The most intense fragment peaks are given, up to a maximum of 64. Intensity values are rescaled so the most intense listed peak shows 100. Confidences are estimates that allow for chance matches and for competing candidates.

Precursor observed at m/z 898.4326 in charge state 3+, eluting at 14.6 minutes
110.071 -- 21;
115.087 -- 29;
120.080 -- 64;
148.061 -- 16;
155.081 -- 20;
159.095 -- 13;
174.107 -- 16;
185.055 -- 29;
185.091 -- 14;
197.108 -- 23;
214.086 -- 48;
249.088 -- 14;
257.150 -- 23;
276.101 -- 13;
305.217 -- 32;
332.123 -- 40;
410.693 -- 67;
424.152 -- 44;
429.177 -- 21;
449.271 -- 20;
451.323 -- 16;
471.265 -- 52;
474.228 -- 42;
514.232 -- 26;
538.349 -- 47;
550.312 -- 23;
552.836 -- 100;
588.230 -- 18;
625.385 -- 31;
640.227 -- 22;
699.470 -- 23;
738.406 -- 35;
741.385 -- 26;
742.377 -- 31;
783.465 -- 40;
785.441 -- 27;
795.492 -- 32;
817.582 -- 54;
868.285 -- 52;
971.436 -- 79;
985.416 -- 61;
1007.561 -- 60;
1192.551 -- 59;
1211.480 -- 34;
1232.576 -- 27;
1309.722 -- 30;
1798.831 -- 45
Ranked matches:
  (tmtpro)-GSEYDDFLDEFM(ox)EAVSSK(tmtpro): 90%
Modified residues: a TMTpro tag on the N-terminus, oxidation on M12 and a TMTpro tag on K18
Chemical formula: C106[13C]14H179N21[15N]4O42S
Mass error: +1.8 ppm
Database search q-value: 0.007
From protein: NADP-dependent malic enzyme (ME1, P48163)
Neutral mass: 2692.276 Da
Residues whose order the peaks leave open: G1-S2, E3-Y4, F7-E13, A14-V15
Interpreted peaks:
110.071 -- 21 "none";
115.087 -- 29 "none";
120.080 -- 64 "F immonium";
148.061 -- 16 "none";
155.081 -- 20 "none";
159.095 -- 13 "none";
174.107 -- 16 "none";
185.055 -- 29 "none";
185.091 -- 14 "none";
197.108 -- 23 "none";
214.086 -- 48 "none";
249.088 -- 14 "none";
257.150 -- 23 "none";
276.101 -- 13 "none";
305.217 -- 32 "cleaved tag";
332.123 -- 40 "none";
410.693 -- 67 "none";
424.152 -- 44 "none";
429.177 -- 21 "none";
449.271 -- 20 "b2";
451.323 -- 16 "y1";
471.265 -- 52 "none";
474.228 -- 42 "none";
514.232 -- 26 "none";
538.349 -- 47 "y2";
550.312 -- 23 "a3";
552.836 -- 100 "none";
588.230 -- 18 "none";
625.385 -- 31 "y3";
640.227 -- 22 "none";
699.470 -- 23 "none";
738.406 -- 35 "none";
741.385 -- 26 "b4";
742.377 -- 31 "none";
783.465 -- 40 "none";
785.441 -- 27 "none";
795.492 -- 32 "y5";
817.582 -- 54 "none";
868.285 -- 52 "none";
971.436 -- 79 "b6";
985.416 -- 61 "none";
1007.561 -- 60 "none";
1192.551 -- 59 "none";
1211.480 -- 34 "none";
1232.576 -- 27 "none";
1309.722 -- 30 "none";
1798.831 -- 45 "none"

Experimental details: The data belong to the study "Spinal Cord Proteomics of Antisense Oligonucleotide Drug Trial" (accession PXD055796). The sample was prepared from Homo sapiens. Digestion enzyme: trypsin. The spectra come from Orbitrap Astral, and fragmentation was by HCD.